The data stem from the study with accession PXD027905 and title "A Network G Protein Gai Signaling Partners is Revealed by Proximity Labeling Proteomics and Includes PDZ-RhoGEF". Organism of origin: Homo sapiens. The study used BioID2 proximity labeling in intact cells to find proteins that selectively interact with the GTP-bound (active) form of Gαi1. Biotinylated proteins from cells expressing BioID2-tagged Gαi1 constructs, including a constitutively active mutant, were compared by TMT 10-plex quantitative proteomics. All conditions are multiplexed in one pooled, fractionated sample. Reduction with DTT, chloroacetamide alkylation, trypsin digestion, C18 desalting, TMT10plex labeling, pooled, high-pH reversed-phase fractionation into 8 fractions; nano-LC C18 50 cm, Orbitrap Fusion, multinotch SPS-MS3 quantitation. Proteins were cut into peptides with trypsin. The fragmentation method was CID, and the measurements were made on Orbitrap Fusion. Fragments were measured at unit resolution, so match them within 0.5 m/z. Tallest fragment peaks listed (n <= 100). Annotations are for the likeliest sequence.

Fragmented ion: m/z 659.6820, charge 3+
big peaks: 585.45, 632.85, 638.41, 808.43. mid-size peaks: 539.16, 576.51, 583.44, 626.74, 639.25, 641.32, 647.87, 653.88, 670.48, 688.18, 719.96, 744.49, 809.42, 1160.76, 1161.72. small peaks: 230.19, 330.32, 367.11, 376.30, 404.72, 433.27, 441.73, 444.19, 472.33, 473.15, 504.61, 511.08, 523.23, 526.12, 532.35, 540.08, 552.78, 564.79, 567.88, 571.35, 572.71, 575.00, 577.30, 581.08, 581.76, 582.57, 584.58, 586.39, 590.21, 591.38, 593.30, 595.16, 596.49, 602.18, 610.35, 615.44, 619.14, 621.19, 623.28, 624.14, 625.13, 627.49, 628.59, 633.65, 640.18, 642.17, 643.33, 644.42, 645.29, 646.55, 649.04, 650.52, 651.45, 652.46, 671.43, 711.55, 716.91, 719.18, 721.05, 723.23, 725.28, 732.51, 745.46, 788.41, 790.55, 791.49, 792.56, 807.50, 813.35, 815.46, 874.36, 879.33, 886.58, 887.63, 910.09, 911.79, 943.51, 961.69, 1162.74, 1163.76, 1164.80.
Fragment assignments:
* 638.41 = b5
* 585.45 = b8^2
* 808.43 = y5
* 670.48 = y8^2
* 576.51 = b8-18^2
* 639.25 = b5+i
* 719.96 = y9^2
* 539.16 = b4
* 626.74 = y7^2
* 653.88 = parent-18^3
* 809.42 = y5+i
* 583.44 = y6^2
* 376.30 = y1
* 725.28 = b6
* 540.08 = b4+i
* 621.19 = b5-17
Best candidate: [Acetyl]-MNNHVSSK[TMT6plex]PSTM[Oxidation]K[TMT6plex] (confidence 0.99)
Precursor mass error: +0.8 ppm
Bond coverage: 6 of 12
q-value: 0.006
Protein: Fatty acid CoA ligase Acsl3 (ACSL3, O95573)
Location: 1-13
Measured neutral mass: 1976.024 Da
Order taken from the database: M1-H4, P9-M12